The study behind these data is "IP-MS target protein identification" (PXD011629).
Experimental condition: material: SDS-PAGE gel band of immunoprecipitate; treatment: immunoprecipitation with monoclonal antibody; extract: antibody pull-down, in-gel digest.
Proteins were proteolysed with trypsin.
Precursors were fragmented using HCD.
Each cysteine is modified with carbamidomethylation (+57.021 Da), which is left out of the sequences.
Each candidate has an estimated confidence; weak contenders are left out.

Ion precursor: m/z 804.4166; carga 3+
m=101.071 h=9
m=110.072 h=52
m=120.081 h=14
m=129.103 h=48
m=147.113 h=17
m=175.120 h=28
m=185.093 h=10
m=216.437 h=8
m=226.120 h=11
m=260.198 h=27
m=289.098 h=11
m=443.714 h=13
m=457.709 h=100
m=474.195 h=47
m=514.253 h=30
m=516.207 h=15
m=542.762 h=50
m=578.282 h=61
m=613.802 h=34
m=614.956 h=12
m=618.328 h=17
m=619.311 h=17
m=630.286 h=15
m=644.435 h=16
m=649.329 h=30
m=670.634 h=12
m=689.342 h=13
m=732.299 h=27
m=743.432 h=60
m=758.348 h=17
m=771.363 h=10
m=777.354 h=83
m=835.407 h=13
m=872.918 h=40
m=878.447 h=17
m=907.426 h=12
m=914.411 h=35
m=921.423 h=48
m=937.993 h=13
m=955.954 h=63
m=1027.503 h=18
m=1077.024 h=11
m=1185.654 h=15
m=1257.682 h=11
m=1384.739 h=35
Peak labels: 147.113 = y1+ +K, 260.198 = y2+ +L, 743.432 = y7+, 1185.654 = y11+, 1384.739 = y14+ +GAA, 474.195 = b4+, 630.286 = b6+ +GV, 777.354 = b7+ +F, 914.411 = b8+ +H, 457.709 = b8++, 1027.503 = b9+ +I, 514.253 = b9++, 542.762 = b10++ +G, 578.282 = b11++ +A, 613.802 = b12++ +A, 129.103 = y1-H2O+, 185.093 = internal PS, 101.071 = Q immonium, 110.072 = H immonium, 120.081 = F immonium
Putative IDs:
- RSDDGVFHIGAAAQDKPSAEVLK (near certain, 99%)
Theoretical neutral mass: 2410.2241 Da
Intensity explained: 61%
Bond coverage: 11 of 22
Source protein: Bridge-like lipid transfer protein family member 3A (BLTP3A, Q6BDS2)
Species: Homo sapiens
Neutral mass: 2410.228 Da
Stretches of unproven order: R1-D4, G5-V6, A13-K16, P17-V21